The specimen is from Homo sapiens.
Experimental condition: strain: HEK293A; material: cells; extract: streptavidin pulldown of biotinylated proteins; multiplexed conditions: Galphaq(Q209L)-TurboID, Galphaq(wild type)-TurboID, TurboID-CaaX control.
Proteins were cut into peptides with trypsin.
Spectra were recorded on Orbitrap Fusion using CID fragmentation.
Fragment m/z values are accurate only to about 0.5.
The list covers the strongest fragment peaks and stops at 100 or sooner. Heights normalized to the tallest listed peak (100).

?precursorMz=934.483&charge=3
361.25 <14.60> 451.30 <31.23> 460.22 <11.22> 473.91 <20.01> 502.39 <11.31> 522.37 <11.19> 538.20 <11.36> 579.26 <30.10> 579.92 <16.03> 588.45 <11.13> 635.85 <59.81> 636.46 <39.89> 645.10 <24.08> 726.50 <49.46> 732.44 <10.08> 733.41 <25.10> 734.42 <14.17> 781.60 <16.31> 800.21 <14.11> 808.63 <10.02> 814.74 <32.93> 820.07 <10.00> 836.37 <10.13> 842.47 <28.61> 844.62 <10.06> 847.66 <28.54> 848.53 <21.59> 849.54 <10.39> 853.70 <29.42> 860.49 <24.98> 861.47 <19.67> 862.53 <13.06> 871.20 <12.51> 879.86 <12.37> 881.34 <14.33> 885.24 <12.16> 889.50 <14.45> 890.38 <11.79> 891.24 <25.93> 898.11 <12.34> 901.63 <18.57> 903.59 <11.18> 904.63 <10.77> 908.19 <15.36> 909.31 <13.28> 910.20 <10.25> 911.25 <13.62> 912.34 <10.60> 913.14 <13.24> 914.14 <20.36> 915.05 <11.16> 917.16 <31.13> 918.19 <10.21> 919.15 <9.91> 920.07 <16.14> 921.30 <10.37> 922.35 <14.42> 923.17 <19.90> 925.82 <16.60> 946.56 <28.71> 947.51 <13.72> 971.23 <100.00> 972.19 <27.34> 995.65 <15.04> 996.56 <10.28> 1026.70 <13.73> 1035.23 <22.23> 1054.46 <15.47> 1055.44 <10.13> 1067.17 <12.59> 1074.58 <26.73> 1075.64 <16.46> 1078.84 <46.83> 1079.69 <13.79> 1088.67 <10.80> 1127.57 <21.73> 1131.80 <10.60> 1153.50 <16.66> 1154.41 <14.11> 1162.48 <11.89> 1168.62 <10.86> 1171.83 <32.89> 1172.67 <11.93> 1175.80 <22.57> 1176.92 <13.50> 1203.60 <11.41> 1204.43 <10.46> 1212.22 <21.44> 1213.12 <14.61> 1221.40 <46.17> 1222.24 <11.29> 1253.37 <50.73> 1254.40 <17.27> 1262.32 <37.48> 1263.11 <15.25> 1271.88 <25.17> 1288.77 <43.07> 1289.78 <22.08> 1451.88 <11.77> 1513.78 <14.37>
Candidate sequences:
- (tmtpro)-EGDQIVGATIYFDNLQSGEVTQL 90%
Chemical formula: C117[13C]7H194N28[15N]2O43; Backbone bonds with an ion: 12 of 22; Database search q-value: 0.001; Protein match: Neuroblast differentiation-associated protein AHNAK (AHNAK, Q09666); Residues: 51-73; Precursor neutral mass: 2800.427 Da
Peak annotations: 361.25 y3, 460.22 y4, 726.50 b11(2+), 733.41 y7, 800.21 b12(2+), 861.47 y8, 862.53 y8 13C, 946.56 b6, 947.51 b6 13C, 971.23 b15(2+), 1035.23 b16(2+), 1074.58 b8, 1075.64 b8 13C, 1078.84 b17(2+), 1088.67 y10, 1171.83 b19(2+), 1203.60 y11, 1204.43 y11 13C, 1221.40 b20(2+), 1271.88 b21(2+), 1288.77 b10, 1289.78 b10 13C, 1451.88 b11, 1513.78 y13